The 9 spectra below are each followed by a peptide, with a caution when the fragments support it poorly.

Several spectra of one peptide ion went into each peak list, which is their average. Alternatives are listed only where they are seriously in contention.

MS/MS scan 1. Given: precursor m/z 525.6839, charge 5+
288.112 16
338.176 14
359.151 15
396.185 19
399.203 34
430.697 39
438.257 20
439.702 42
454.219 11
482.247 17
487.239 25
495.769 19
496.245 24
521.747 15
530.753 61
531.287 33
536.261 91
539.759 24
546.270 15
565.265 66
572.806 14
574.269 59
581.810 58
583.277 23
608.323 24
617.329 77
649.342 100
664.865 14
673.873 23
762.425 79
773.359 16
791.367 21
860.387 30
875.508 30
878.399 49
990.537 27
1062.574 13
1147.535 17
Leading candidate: SHLAHSSASLSSLLATADLLLHSHR [0.99]
Modifications: none
Elemental formula: C113H186N36O36
Matched intensity: 90%
Labelled peaks: 288.11: internal TAD; 338.18: b3; 359.15: internal ATAD; 396.19: b8^2; 399.20: y3; 430.70: b9-H2O^2; 438.26: y7^2; 439.70: b9^2; 487.24: b10-H2O^2; 495.77: y8^2; 496.25: b10^2; 530.75: b11-H2O^2; 531.29: y9^2; 536.26: y4; 539.76: b11^2; 546.27: b5; 572.81: y10-H2O^2; 574.27: b12-H2O^2; 581.81: y10^2; 583.28: b12^2; 608.32: y11-H2O^2; 617.33: y11^2; 649.34: y5; 664.87: y12-H2O^2; 673.87: y12^2; 762.43: y6; 773.36: b8-H2O; 791.37: b8; 860.39: b9-H2O; 875.51: y7; 878.40: b9; 990.54: y8; 1147.54: b12-H2O

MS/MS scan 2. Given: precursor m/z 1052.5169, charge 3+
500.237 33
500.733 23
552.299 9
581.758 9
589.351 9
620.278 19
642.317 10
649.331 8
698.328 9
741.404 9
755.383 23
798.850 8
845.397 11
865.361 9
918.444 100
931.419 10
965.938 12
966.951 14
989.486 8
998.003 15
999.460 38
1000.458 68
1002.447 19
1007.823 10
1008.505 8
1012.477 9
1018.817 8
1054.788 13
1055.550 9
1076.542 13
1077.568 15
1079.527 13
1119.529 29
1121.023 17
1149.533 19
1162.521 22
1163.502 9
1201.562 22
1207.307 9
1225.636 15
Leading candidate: TADPSGLIYPPIAPIGSDDLYPGPGAGFYPH [0.90]
Modifications: none
Elemental formula: C148H211N33O44
Matched intensity: 49%
Labelled peaks: 500.24: y10^2; 500.73: y10^2 iso1; 581.76: y11^2; 620.28: y5; 642.32: b7; 755.38: b8; 845.40: y8; 918.44: b9; 965.94: y19^2; 999.46: y10; 1018.82: y30^3; 1119.53: y22^2; 1162.52: y11; 1225.64: b12

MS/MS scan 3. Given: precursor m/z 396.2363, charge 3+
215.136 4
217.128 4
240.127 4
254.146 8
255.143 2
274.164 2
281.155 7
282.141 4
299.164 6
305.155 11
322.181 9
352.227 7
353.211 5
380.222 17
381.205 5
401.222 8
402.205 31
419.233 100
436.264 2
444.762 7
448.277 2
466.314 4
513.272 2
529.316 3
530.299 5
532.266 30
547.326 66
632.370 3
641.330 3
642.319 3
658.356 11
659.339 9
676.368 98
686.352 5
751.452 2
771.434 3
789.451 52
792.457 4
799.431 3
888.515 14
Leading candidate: QGLVLEKPFR [0.99]
Modifications: none
Elemental formula: C55H91N15O14
Matched intensity: 83%
Labelled peaks: 274.16: y4^2; 281.16: b3-H2O; 282.14: b3-NH3; 299.16: b3; 305.16: y2-NH3; 322.18: y2; 380.22: b4-H2O; 381.21: b4-NH3; 401.22: y3-H2O; 402.21: y3-NH3; 419.23: y3; 444.76: y7^2; 529.32: y4-H2O; 530.30: y4-NH3; 547.33: y4; 658.36: y5-H2O; 659.34: y5-NH3; 676.37: y5; 771.43: y6-H2O; 789.45: y6; 888.52: y7

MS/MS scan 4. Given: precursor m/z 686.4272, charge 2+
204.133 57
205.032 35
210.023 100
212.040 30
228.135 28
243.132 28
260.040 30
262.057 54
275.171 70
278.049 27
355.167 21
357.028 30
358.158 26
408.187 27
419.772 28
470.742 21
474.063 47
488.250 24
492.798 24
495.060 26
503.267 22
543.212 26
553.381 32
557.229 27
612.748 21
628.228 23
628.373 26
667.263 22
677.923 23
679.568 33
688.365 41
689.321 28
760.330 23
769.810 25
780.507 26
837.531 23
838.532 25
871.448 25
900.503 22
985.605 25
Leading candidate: RALVLVQGFLAGK [0.99]
Modifications: none
Elemental formula: C64H110N18O15
Matched intensity: 18%
Labelled peaks: 204.13: y2; 275.17: y3; 492.80: b9^2; 553.38: b5; 780.51: b7; 837.53: b8

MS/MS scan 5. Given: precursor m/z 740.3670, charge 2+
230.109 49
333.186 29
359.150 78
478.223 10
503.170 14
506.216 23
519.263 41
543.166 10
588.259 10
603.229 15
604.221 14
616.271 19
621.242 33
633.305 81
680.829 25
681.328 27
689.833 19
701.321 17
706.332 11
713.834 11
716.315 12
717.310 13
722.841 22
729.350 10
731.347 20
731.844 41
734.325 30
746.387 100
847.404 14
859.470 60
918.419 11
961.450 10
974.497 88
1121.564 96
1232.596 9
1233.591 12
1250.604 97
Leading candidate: TQEFDILNWWK [0.99]
Modifications: none
Elemental formula: C71H98N16O19
Matched intensity: 90%
Labelled peaks: 230.11: b2; 333.19: y2; 359.15: b3; 478.22: a4; 506.22: b4; 519.26: y3; 603.23: b5-H2O; 604.22: b5-NH3; 616.27: y4-NH3; 621.24: b5; 633.31: y4; 680.83: y10-H2O^2; 681.33: y10-NH3^2; 689.83: y10^2; 706.33: a6; 716.32: b6-H2O; 731.35: p-H2O^2; 731.84: p-NH3^2; 734.33: b6; 746.39: y5; 847.40: b7; 859.47: y6; 961.45: b8; 974.50: y7; 1121.56: y8; 1232.60: y9-H2O; 1233.59: y9-H2O iso1; 1250.60: y9

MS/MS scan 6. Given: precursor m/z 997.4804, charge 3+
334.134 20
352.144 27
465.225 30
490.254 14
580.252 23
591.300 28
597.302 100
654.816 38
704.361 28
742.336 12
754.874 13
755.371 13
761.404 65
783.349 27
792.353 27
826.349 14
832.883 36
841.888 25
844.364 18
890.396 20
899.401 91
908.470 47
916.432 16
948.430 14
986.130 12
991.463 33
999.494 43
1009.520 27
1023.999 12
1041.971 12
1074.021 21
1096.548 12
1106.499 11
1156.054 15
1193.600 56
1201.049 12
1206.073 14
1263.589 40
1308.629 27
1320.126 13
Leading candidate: TSYIDTYTTIHDATVDPSTFGLTEVSR [0.99]
Modifications: none
Elemental formula: C131H200N32O48
Matched intensity: 84%
Labelled peaks: 334.13: b3-H2O; 352.14: b3; 465.23: b4; 490.25: y4; 580.25: b5; 591.30: y5; 597.30: y11^2; 654.82: y12^2; 754.87: y14^2; 755.37: y14^2 iso1; 761.40: y7; 783.35: b14-H2O^2; 792.35: b14^2; 826.35: b7-H2O; 832.88: b15-H2O^2; 841.89: b15^2; 844.36: b7; 890.40: b16-H2O^2; 899.40: b16^2; 908.47: y8; 916.43: y17^2; 1009.52: y9; 1041.97: b19^2; 1074.02: y20^2; 1096.55: y10; 1106.50: b20-H2O^2; 1193.60: y11; 1206.07: y22^2; 1263.59: y23^2; 1308.63: y12; 1320.13: y24^2

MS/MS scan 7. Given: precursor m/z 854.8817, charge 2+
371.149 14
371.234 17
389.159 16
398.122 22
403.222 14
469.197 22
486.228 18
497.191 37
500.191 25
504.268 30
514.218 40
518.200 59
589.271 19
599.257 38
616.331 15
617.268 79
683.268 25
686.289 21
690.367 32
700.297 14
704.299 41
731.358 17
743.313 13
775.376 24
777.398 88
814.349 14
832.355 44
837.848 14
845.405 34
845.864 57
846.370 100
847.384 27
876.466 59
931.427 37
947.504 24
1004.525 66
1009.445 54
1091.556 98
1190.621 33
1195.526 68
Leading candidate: QDNGVWYDDSSAPVR [0.90]
Modifications: none
Elemental formula: C73H105N21O27
Matched intensity: 35%
Protein's organism: Zea mays
Labelled peaks: 371.23: y3; 398.12: b4-NH3; 486.23: a5; 497.19: b5-NH3; 514.22: b5; 616.33: y6; 683.27: b6-NH3; 700.30: b6; 731.36: y7; 845.86: p-H2O^2; 846.37: y8; 847.38: y8 iso1; 1009.45: y9; 1195.53: y10

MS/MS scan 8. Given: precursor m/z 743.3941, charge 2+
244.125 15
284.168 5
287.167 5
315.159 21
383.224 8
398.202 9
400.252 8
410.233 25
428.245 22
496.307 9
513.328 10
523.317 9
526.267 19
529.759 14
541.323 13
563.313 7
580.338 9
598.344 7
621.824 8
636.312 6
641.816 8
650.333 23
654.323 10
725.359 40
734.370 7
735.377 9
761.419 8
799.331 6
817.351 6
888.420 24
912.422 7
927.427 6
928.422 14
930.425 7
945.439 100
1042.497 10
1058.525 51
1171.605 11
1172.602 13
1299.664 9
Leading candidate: SVGALLGYAQGANHK [0.99]
Modifications: none
Elemental formula: C65H104N20O20
Matched intensity: 83%
Labelled peaks: 244.13: b3; 284.17: y2; 287.17: a4; 315.16: b4; 400.25: a5; 410.23: b5-H2O; 428.25: b5; 513.33: a6; 523.32: b6-H2O; 526.27: y5; 529.76: y10^2; 541.32: b6; 580.34: b7-H2O; 598.34: b7; 621.82: y12^2; 641.82: y13-NH3^2; 650.33: y13^2; 654.32: y6; 725.36: y7; 734.37: p-H2O^2; 888.42: y8; 928.42: y9-NH3; 945.44: y9; 1058.53: y10; 1171.61: y11; 1172.60: y11 iso1; 1299.66: y13

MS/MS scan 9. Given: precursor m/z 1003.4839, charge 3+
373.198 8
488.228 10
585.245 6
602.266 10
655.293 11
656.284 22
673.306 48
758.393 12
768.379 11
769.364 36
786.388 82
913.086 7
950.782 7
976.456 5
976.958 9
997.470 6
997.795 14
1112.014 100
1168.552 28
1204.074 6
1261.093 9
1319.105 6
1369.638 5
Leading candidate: SAITDNALPSSPVTASEASKPSDDFPEFK [0.60]
Labelled peaks: 373.20: b4; 488.23: b5; 585.25: b6-NH3; 602.27: b6; 655.29: b7-H2O; 656.28: b7-NH3; 673.31: b7; 758.39: a8; 768.38: b8-H2O; 769.36: b8-NH3; 786.39: b8; 913.09: y26^3; 950.78: y27^3; 976.46: y18^2; 976.96: y18^2 iso1; 997.47: p-H2O^3; 997.80: p-NH3^3; 1112.01: y21^2; 1168.55: y22^2; 1204.07: y23^2; 1261.09: y24^2

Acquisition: This sample is of Zea mays origin. Fragmentation: CID.